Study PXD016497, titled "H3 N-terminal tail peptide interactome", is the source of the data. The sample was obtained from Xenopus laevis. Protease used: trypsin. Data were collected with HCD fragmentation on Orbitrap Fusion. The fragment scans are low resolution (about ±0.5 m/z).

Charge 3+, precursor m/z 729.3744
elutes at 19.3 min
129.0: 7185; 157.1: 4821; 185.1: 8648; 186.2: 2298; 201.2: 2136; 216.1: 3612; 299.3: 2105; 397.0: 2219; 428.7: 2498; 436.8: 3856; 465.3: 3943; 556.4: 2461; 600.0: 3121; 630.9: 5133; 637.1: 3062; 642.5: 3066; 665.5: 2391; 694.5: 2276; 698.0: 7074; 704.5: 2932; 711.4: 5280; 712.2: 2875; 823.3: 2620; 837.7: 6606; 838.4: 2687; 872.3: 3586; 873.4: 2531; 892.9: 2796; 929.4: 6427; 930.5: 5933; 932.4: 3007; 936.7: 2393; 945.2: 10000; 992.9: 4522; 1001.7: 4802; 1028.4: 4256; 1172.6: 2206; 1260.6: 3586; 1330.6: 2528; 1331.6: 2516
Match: LALSQSQQASGSVGPAGKNEEK
Match confidence: 90%
Modified residues: none
Theoretical neutral mass: 2185.0975 Da
Backbone bonds with an ion: 8 of 21
Neutral mass: 2185.101 Da
Fragment matches: y(1)-H2O+ = 129.0, a(2)+ = 157.1, b(2)+ = 185.1, b(8)++ = 428.7, y(8)++ = 436.8, y(9)++ = 465.3, y(14)++ = 665.5, y(17)++ = 837.7, y(8)+ = 872.3, y(8)+ 13C = 873.4, y(18)-NH3++ or y(18)-H2O++ = 892.9, y(9)+ = 929.4, y(19)++ = 945.2, y(20)++ = 1001.7, y(10)+ = 1028.4, y(12)+ = 1172.6, y(14)+ = 1330.6, y(14)+ 13C = 1331.6